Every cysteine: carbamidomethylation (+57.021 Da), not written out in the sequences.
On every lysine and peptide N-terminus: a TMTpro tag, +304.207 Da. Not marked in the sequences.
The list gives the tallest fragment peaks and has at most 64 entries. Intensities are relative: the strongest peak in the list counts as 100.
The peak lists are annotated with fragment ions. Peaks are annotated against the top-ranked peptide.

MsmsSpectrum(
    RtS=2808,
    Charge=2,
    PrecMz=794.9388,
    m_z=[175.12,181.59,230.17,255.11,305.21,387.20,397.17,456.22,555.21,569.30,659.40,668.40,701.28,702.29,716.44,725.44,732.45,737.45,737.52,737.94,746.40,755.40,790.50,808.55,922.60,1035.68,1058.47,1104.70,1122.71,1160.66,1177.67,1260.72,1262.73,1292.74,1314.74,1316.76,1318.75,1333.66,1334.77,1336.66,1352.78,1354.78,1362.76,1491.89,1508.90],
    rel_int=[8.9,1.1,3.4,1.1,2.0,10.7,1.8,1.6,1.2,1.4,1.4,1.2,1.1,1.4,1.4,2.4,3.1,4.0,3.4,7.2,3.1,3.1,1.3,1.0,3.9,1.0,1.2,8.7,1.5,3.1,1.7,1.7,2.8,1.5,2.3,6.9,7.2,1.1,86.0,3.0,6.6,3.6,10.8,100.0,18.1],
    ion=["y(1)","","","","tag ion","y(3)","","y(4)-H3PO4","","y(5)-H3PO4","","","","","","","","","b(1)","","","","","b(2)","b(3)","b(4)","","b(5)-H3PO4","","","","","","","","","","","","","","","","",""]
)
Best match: KANLS[Phospho]PDR [fairly confident, 90%]
PTMs: phosphorylation on S5; Mass error: -0.0 ppm; Bonds covered: 6 of 7; Organism: Mus musculus

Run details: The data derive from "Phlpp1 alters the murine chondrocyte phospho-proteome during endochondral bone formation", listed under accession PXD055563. Organism of origin: Mus musculus. Recorded for this sample: material: chondrocytes; extract: phosphopeptide enriched (Fe-NTA); fraction: 03. Digestion: trypsin. Analysis was carried out on Orbitrap Fusion Lumos.